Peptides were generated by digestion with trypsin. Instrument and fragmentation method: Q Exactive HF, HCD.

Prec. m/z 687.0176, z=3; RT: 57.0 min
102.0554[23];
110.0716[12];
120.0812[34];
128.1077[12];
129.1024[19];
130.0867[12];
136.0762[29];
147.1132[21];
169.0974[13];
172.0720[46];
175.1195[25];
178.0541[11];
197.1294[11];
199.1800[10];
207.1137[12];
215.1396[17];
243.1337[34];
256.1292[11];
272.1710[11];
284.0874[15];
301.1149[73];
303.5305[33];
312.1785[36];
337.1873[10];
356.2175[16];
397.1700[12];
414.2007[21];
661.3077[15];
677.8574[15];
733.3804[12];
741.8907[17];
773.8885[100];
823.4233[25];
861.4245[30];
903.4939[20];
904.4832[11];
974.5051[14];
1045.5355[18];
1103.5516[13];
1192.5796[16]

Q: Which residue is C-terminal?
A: Arginine, R.

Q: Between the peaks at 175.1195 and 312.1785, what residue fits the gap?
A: The gap amounts to 137.0590; the matching residue is histidine (H) at residue mass 137.0589.

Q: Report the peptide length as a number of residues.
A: Its length is 19 residues.

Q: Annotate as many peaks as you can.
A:
* 773.89 = y14²⁺
* 301.11 = b3
* 172.07 = b2
* 312.18 = y2
* 120.08 = Imm-F
* 243.13 = int(EI)
* 861.42 = y7
* 175.12 = y1
* 823.42 = y15²⁺
* 102.06 = Imm-E
* 414.20 = b4
* 1045.54 = y9
* 215.14 = int(EI-CO)
* 741.89 = y14-CH4SO²⁺
* 1192.58 = y10
* 284.09 = b3-NH3
* 661.31 = y5
* 974.51 = y8
* 169.10 = int(PA)
* 110.07 = Imm-H
* 397.17 = b4-NH3
* 197.13 = int(VP)
* 256.13 = int(PAS)

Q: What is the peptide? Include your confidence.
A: NGEIVPASVM(+15.99)ALSLSFDHR (high)

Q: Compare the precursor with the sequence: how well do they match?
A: From the calculated m/z, 687.0141, an error of +5.1 ppm follows.